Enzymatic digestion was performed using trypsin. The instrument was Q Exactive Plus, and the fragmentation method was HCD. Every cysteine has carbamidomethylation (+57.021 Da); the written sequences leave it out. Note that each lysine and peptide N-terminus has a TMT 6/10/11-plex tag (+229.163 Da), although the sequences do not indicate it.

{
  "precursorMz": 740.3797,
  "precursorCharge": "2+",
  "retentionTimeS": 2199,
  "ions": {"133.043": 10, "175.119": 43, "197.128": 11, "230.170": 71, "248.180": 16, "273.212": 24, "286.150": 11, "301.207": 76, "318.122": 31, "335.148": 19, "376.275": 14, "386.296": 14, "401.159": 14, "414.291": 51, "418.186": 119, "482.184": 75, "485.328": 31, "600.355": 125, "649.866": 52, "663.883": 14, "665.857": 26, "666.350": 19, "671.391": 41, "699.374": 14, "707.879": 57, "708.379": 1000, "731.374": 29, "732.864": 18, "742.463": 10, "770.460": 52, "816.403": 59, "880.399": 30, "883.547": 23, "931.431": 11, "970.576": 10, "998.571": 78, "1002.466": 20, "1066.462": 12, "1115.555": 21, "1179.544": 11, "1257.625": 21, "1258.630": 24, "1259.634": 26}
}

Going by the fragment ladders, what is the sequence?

Since the precursor at m/z 740.3797 has charge 2+, its neutral mass is 1478.745 Da.

y series from the C-terminal end, starting value H2O + H+ (19.018):
y1 175.119: +156.101 = R
y2 335.148: +160.029 = C(+57.02)
y3 482.184: +147.036 = M(+15.99)
y 880.399: +398.215 = a gap of unknown composition
y 1066.462: +186.063 = a gap (could be W, or A + D, or E + G, in either order)
y 1179.544: +113.082 = L/I
MH+ - last y ion: 300.21 = A with the terminal +229.16

Reading from the N-terminal end, the b series starts at a proton (1.007):
b1 301.207: +300.200 = A with the terminal +229.16
b2 414.291: +113.084 = L/I
b3 485.328: +71.037 = A
b4 600.355: +115.027 = D
b5 671.391: +71.036 = A
b6 770.460: +99.069 = V
b7 883.547: +113.087 = L/I
b8 998.571: +115.024 = D
Taking water and the last b ion from MH+ leaves 463.17 = a gap of unknown composition

The peptide that matches is ALADAVLDM(ox)CR, with a calculated mass of 1478.742 Da. Note that the steps do not separate L from I.

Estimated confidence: 99%
Peak assignments: 708.379 (precursor-CH4SO++); 600.355 (b4); 418.186 (y3-CH4SO); 998.571 (b8); 301.207 (b1); 482.184 (y3); 230.170 (tag ion); 816.403 (y7-CH4SO); 770.460 (b6); 414.291 (b2); 175.119 (y1); 671.391 (b5); 318.122 (y2-NH3); 485.328 (b3); 880.399 (y7); 731.374 (precursor-H2O++); 273.212 (a1); 883.547 (b7); 1115.555 (y10-CH4SO); 1002.466 (y9-CH4SO); 335.148 (y2); 386.296 (a2); 1066.462 (y9); 1179.544 (y10); 931.431 (y8-CH4SO); 742.463 (a6); 970.576 (a8); 133.043 (imm. C(cam))